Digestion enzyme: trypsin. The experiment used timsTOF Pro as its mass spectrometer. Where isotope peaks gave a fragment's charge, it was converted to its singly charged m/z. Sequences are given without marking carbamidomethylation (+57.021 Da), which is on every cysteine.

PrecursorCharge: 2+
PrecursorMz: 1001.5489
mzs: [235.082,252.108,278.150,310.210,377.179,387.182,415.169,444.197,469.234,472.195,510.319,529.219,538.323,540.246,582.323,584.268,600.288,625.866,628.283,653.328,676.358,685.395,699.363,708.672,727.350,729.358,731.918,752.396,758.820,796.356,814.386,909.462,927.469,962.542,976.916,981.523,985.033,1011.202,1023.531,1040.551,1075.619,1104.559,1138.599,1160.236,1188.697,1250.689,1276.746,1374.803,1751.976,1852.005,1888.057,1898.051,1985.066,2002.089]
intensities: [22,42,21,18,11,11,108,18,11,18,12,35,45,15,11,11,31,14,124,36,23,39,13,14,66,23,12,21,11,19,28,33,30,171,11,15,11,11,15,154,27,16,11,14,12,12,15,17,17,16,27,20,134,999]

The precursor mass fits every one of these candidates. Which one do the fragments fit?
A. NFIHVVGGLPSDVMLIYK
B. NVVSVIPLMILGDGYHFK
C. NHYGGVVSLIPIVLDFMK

C: NHYGGVVSLIPIVLDFMK. b and y ions matched to peaks: 1 for A, 2 for B and 21 for C.

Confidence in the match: 0.99
Ions assigned: b2-NH3 at 235.08, b2 at 252.11, y2 at 278.15, internal-PIV at 310.21, internal-YGGV at 377.18, a3 at 387.18, b3 at 415.17, a4 at 444.20, b4 at 472.20, b5 at 529.22, y9²⁺ at 538.32, y4 at 540.25, a6 at 600.29, b6 at 628.28, y5 at 653.33, internal-PIVLDF at 685.40, b7 at 727.35, b14²⁺ at 731.92, y6 at 752.40, b8 at 814.39, b9-H2O at 909.46, b9 at 927.47, y8 at 962.54, b10-NH3 at 1023.53, b10 at 1040.55, y9 at 1075.62, y10 at 1188.70, b12 at 1250.69, y12 at 1374.80, y17 at 1888.06, precursor at 2002.09